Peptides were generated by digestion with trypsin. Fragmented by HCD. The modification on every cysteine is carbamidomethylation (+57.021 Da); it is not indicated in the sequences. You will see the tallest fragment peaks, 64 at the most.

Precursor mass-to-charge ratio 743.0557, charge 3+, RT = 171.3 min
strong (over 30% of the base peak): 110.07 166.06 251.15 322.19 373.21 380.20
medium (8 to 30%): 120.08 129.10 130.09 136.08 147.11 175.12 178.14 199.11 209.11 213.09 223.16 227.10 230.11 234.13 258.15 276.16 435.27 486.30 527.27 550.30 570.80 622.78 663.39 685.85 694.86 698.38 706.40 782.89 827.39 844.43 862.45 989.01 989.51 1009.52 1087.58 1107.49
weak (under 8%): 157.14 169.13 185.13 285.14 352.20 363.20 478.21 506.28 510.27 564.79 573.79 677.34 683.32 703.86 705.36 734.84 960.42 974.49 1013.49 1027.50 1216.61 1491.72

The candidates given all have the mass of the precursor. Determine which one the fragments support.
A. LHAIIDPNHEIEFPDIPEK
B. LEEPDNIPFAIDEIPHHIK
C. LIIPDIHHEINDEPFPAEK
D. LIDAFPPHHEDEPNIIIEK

A
Ion types: b and y; matched: 17 for A, 1 for B, 2 for C and 2 for D.

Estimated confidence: 99%
Identified fragments: [(110.07, "imm H"), (120.08, "imm F"), (129.10, "y1-18"), (130.09, "y1-17"), (147.11, "y1"), (157.14, "int(AI-28)"), (185.13, "int(AI)"), (199.11, "int(PE-28)"), (209.11, "int(HA)"), (213.09, "int(DP)"), (223.16, "a2"), (227.10, "int(PE)"), (251.15, "b2"), (258.15, "y2-18"), (276.16, "y2"), (322.19, "b3"), (373.21, "y3"), (380.20, "int(HEI)"), (435.27, "b4"), (478.21, "int(PNHE)"), (486.30, "y4"), (506.28, "b9^2"), (570.80, "b10^2"), (663.39, "b6"), (677.34, "y11^2"), (698.38, "y6"), (705.36, "y18^3"), (782.89, "y13^2"), (974.49, "y8"), (989.01, "y17^2"), (989.51, "y17^2 isotope"), (1087.58, "y9"), (1216.61, "y10")]